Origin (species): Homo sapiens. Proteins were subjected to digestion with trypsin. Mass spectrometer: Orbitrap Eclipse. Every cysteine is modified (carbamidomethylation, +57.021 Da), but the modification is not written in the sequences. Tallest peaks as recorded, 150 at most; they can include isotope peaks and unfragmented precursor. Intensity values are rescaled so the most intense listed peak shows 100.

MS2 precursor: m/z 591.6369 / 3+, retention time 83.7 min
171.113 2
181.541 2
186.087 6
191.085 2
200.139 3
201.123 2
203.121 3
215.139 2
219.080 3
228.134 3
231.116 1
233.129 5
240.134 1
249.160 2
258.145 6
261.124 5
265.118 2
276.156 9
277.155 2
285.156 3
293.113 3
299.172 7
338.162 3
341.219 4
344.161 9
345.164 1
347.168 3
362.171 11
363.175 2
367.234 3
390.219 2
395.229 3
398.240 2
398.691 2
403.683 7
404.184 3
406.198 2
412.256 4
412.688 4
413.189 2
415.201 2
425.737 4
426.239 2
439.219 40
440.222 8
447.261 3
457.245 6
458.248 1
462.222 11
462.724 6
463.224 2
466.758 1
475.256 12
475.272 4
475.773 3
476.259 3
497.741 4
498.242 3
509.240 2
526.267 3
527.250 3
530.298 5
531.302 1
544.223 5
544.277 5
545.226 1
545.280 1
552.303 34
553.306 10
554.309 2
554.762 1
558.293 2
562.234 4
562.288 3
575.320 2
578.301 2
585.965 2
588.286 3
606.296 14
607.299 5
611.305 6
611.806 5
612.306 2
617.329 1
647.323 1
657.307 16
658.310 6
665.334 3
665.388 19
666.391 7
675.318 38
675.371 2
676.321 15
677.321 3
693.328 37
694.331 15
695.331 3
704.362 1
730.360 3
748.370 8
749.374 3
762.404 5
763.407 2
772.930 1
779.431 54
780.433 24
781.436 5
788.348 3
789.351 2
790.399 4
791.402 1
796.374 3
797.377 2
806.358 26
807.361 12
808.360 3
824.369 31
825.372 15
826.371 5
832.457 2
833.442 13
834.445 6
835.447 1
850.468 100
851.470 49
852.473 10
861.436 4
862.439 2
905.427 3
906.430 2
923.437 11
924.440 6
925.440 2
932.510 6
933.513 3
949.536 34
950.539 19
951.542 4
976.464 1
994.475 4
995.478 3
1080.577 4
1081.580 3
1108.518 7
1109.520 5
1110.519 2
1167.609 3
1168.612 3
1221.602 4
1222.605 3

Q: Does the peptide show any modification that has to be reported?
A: None.

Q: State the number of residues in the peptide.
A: 15 residues.

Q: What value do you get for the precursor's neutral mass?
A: Take the m/z, subtract 1.00728, multiply what remains by 3, and you get 1771.889 Da.

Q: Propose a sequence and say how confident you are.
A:
1. PYTLMSMVANLLYEK, 0.99

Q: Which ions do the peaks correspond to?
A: 276.156 [y2]; 439.219 [y3]; 552.303 [y4]; 665.388 [y5]; 779.431 [y6]; 390.219 [y6²⁺]; 850.468 [y7]; 425.737 [y7²⁺]; 949.536 [y8]; 475.272 [y8²⁺]; 1080.577 [y9]; 1167.609 [y10]; 261.124 [b2]; 362.171 [b3]; 475.256 [b4]; 606.296 [b5]; 693.328 [b6]; 824.369 [b7]; 923.437 [b8]; 994.475 [b9]; 1108.518 [b10]; 1221.602 [b11]; 258.145 [y2-H2O]; 762.404 [y6-NH3]; 832.457 [y7-H2O]; 833.442 [y7-NH3]; 932.510 [y8-NH3]; 466.758 [y8-NH3²⁺]; 344.161 [b3-H2O]; 457.245 [b4-H2O]; 588.286 [b5-H2O]; 675.318 [b6-H2O]; 806.358 [b7-H2O]; 905.427 [b8-H2O]; 976.464 [b9-H2O]; 233.129 [a2]; 447.261 [a4]; 578.301 [a5]; 665.334 [a6]; 796.374 [a7]; 585.965 [p-NH3³⁺]; 171.113 [internal VA]; 186.087 [internal AN]; 191.085 [internal MS-CO]; 200.139 [internal NL-CO]; 203.121 [internal MV-CO]; 215.139 [internal TL]; 219.080 [internal MS]; 228.134 [internal NL]; 231.116 [internal MV]; 249.160 [internal LY-CO]; 265.118 [internal YT]; 277.155 [internal LY]; 285.156 [internal VAN]; 293.113 [internal YE]; 299.172 [internal ANL]; 341.219 [internal NLL]; 398.240 [internal VANL]; 406.198 [internal LYE]; 412.256 [internal ANLL]; 509.240 [internal YTLM]; 345.164 [b3-H2O isotope]; 363.175 [b3 isotope]; 426.239 [y7²⁺ isotope]; 440.222 [y3 isotope]; 458.248 [b4-H2O isotope]; 475.773 [y8²⁺ isotope]; 476.259 [b4 isotope]; 553.306 [y4 isotope]; 554.309 [y4 2nd isotope]; 607.299 [b5 isotope]; 666.391 [y5 isotope]; 676.321 [b6-H2O isotope]; 677.321 [b6-H2O 2nd isotope]; 694.331 [b6 isotope]; 695.331 [b6 2nd isotope]; 763.407 [y6-NH3 isotope]; 780.433 [y6 isotope]; 781.436 [y6 2nd isotope]; 797.377 [a7 isotope]; 807.361 [b7-H2O isotope]; 808.360 [b7-H2O 2nd isotope]; 825.372 [b7 isotope]; 826.371 [b7 2nd isotope]; 834.445 [y7-NH3 isotope]; 835.447 [y7-NH3 2nd isotope]; 851.470 [y7 isotope]; 852.473 [y7 2nd isotope]; 906.430 [b8-H2O isotope]; 924.440 [b8 isotope]; 925.440 [b8 2nd isotope]; 933.513 [y8-NH3 isotope]; 950.539 [y8 isotope]; 951.542 [y8 2nd isotope]; 995.478 [b9 isotope]; 1081.580 [y9 isotope]; 1109.520 [b10 isotope]; 1110.519 [b10 2nd isotope]; 1168.612 [y10 isotope]; 1222.605 [b11 isotope]

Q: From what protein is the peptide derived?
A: Proteasome subunit beta type-3 (PSMB3, P49720), residues 84 to 98.

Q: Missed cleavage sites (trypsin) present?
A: Count: 0.

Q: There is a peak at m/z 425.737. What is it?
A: What appears at m/z 425.737 is y7²⁺, namely the last 7 residues (ANLLYEK), charge 2+.

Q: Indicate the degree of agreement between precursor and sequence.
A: The deviation from the calculated m/z of 591.6369 is 0.0 ppm.